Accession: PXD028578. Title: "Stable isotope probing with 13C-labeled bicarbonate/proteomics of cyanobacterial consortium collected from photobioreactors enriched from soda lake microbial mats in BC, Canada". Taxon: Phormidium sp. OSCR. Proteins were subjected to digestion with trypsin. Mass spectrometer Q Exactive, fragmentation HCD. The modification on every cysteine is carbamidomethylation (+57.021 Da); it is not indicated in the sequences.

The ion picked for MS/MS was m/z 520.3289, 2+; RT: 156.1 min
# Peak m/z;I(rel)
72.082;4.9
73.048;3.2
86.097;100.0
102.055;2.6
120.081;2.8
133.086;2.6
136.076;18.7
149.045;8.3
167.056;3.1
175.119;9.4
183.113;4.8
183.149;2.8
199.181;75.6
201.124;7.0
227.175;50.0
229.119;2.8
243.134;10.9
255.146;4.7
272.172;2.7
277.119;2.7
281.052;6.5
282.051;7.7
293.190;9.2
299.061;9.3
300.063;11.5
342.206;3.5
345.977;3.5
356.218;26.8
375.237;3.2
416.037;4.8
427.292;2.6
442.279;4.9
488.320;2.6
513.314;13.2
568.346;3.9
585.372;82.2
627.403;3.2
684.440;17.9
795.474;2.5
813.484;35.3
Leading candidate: LLEVPISLR
Probability correct: 0.99
Mods: none; Calculated monoisotopic mass: 1038.6437 Da; Bonds covered: 6 of 8; Precursor neutral mass: 1038.643 Da; Order not fixed by the main ion series: S7-L8
Peaks accounted for: imm(V) = 72.082, imm(L/I) = 86.097, imm(E) = 102.055, y1 = 175.119, internal IS-H2O = 183.113, a2 = 199.181, internal IS = 201.124, b2 = 227.175, internal EV = 229.119, internal LE = 243.134, y5²⁺ = 293.190, internal LEV = 342.206, b3 = 356.218, y3 = 375.237, y4 = 488.320, y5-NH3 = 568.346, y5 = 585.372, y6 = 684.440, y7-H2O = 795.474, y7 = 813.484